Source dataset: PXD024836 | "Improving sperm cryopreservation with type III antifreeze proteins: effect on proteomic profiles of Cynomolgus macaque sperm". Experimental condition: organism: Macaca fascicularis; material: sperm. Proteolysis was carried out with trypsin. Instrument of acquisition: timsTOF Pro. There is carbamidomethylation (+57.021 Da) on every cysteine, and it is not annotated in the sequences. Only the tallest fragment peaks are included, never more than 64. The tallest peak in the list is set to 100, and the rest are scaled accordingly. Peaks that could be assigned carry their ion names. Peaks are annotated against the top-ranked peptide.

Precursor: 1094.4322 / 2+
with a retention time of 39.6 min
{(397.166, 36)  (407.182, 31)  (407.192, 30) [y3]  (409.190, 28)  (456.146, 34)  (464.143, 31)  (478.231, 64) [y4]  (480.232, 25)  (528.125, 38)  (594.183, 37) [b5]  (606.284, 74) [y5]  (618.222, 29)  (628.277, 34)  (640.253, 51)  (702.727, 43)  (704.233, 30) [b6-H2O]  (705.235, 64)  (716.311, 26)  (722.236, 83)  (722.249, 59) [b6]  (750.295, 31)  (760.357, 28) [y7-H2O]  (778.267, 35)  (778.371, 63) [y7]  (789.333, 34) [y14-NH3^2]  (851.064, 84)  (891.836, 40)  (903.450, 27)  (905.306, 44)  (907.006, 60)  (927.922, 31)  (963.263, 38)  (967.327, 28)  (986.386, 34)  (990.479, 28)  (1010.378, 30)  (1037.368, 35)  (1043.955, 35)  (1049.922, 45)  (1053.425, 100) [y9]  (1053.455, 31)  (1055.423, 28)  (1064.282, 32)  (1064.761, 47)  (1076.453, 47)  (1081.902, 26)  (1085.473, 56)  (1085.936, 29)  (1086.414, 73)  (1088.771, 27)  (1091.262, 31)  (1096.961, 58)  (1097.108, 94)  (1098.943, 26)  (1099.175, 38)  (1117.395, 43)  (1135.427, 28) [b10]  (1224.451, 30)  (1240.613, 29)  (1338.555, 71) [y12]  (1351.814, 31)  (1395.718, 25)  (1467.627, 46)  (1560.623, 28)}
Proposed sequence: MSEDMQQDAVDCATQAMEK - very likely
Mods: only the fixed ones | Calculated monoisotopic mass: 2186.8588 Da | Bonds covered: 8 of 18 | Cleavage: one end was not made by the enzyme